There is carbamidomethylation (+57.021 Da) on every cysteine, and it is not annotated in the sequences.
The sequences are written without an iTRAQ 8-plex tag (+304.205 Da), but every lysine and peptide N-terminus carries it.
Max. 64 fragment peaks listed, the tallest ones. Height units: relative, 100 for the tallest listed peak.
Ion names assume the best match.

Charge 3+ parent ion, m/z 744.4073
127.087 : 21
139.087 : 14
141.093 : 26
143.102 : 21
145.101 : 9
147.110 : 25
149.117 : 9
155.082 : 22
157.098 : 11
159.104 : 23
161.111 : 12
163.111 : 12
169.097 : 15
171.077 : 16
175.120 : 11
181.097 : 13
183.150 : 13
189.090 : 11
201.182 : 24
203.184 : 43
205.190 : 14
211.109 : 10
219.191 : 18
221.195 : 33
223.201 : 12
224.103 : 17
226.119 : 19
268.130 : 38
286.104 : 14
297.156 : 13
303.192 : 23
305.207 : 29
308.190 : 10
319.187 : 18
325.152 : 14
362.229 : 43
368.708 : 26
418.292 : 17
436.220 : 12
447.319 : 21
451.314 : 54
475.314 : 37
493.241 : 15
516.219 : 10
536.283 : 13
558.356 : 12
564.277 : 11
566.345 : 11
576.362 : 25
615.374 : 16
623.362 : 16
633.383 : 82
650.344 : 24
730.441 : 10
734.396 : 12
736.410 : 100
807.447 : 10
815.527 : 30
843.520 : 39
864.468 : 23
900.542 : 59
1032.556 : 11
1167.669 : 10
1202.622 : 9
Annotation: 451.314 y1, 566.345 y2, 623.362 y3, 736.410 y4, 368.708 y4^2, 807.447 y5, 864.468 y6, 362.229 b1, 475.314 b2, 576.362 b3, 633.383 b4, 730.441 b5, 843.520 b6, 900.542 b7, 558.356 b3-18, 615.374 b4-18, 447.319 a2, 815.527 a6, 127.087 internal GP-28, 155.082 internal GP, 171.077 internal GP[Oxidation], 286.104 internal P[Oxidation]GD
Hits:
* GLTGPIGP[Oxidation]P[Oxidation]GP[Oxidation]AGAP[Oxidation]GDK - 65%
Neutral mass: 2230.200 Da

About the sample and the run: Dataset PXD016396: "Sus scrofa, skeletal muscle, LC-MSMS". Taxon: Sus scrofa domesticus. Recorded for this sample: run type: fraction series; strain: Duroc x Landrace x Large White crossbred; material: longissimus dorsi skeletal muscle; multiplexed diets: control (1.31% lysine), lysine deficiency (0.83% lysine), lysine rescue, pooled reference; fraction: 14. Peptides were produced with trypsin as the protease. Mass spectrometer: Orbitrap Fusion. Fragmentation method: HCD.